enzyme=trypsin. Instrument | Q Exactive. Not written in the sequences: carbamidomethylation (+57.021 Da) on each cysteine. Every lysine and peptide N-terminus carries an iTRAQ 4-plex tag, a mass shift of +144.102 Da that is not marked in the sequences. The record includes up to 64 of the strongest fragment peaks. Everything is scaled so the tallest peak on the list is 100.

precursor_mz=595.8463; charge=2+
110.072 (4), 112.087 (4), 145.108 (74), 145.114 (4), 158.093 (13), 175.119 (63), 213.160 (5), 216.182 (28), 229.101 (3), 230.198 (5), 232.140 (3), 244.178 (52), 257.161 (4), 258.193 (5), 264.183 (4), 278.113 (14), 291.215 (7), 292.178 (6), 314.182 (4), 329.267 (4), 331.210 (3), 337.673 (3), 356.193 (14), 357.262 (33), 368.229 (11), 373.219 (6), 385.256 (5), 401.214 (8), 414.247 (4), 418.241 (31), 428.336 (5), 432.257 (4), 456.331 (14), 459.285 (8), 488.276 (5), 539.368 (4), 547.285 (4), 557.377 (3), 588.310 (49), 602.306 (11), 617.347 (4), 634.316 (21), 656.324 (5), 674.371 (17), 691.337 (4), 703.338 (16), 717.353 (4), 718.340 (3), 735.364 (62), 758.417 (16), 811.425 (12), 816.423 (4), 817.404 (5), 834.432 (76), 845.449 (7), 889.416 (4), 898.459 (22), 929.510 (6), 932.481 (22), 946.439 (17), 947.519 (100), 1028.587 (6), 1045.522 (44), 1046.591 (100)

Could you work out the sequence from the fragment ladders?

The precursor at m/z 595.8463, charge 2+, has a neutral mass of 1189.678 Da.

The y-ion series, read from the C-terminus, with a start of 19.018 (water plus a proton):
y1 175.119: +156.101 = R
y? 331.210: +156.091 = a gap consistent with R, or G + V
y? 418.241: +87.031 = S
y? 547.285: +129.044 = E
y? 634.316: +87.031 = S
y? 735.364: +101.048 = T
y? 834.432: +99.068 = V
y? 947.519: +113.087 = L/I
Delta (MH+ - last y): 243.17 = V with the terminal +144.10

The b-ion series, read from the N-terminus, with a start of 1.007 (one proton):
b1 244.178: +243.171 = V with the terminal +144.10
b2 357.262: +113.084 = L/I
b3 456.331: +99.069 = V
b4 557.377: +101.046 = T

That gives VLVTSES[156.091]R; these steps do not settle the rest. L is written for L/I.

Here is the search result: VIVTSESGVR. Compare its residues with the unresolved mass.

GV accounts for the 156.091 gap (calc. 156.090).
Calculated mass 1189.679 Da; observed 1189.678 Da.

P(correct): 0.99
Peak annotations: 947.519 y9, 834.432 y8, 145.108 intact tag, 175.119 y1, 735.364 y7, 244.178 b1, 357.262 b2, 418.241 y4, 216.182 a1, 634.316 y6, 456.331 b3, 158.093 y1-NH3, 401.214 y4-NH3, 929.510 y9-H2O, 428.336 a3, 817.404 y8-NH3, 213.160 internal IV, 539.368 b4-H2O, 547.285 y5, 314.182 y3-NH3, 329.267 a2, 816.423 y8-H2O, 257.161 y2-NH3, 112.087 immonium R-NH3, 717.353 y7-H2O, 557.377 b4, 718.340 y7-NH3, 331.210 y3